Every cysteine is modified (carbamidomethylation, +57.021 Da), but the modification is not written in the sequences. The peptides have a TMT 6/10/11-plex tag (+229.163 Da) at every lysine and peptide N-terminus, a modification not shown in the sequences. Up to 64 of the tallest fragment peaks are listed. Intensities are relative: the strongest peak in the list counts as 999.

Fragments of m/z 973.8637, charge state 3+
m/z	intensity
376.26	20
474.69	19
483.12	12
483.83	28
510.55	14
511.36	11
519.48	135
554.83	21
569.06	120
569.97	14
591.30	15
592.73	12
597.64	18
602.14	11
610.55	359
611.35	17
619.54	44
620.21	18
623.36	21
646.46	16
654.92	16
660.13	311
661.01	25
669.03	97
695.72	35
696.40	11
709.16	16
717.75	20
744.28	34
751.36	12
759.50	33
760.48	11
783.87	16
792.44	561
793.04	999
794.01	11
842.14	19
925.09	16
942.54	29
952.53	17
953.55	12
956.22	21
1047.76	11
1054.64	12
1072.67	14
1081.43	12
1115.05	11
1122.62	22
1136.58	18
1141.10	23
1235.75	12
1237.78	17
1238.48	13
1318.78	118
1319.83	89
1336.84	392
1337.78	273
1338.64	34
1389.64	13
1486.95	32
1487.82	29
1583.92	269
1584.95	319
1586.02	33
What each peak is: b6 2+ (483.83), b7 2+ (519.48), b8 2+ (569.06), b9-H2O 2+ (610.55), b9 2+ (619.54), b3 (623.36), b10-H2O 2+ (660.13), b10 2+ (669.03), y11 2+ (695.72), b11 2+ (717.75), y12 2+ (744.28), y5 (759.50), y5 M+1 (760.48), y13 2+ (792.44), y8 (1122.62), b10-H2O (1318.78), b10-H2O M+1 (1319.83), b10 (1336.84), b10 M+1 (1337.78), y12 (1486.95), y12 M+1 (1487.82), y13 (1583.92), y13 M+1 (1584.95)
Assignment: QQHQSQAVTVPPPGLESFPSQAK, firm
Modified residues: only the fixed ones
Formula: C124[13C]8H209N33[15N]2O39
Explained intensity: 67%
Stretches of unproven order: Q1-H3, Q4-Q6, P13-L15, E16-F18, P19-K23

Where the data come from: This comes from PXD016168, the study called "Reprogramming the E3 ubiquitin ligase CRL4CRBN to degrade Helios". Sample organism: Homo sapiens. Experimental condition: run type: fraction series; strain: Jurkat; material: cells; health: T-cell acute lymphoblastic leukemia cell line; time: 4 hours; tmt channels: vehicle (DMSO) x3, ALV1 1 µM, ALV2 1 µM; fraction: 13. The proteins had been digested by trypsin. Precursors were fragmented using CID; instrument: Orbitrap Fusion Lumos. Low-resolution MS/MS; allow 0.5 m/z on fragment masses.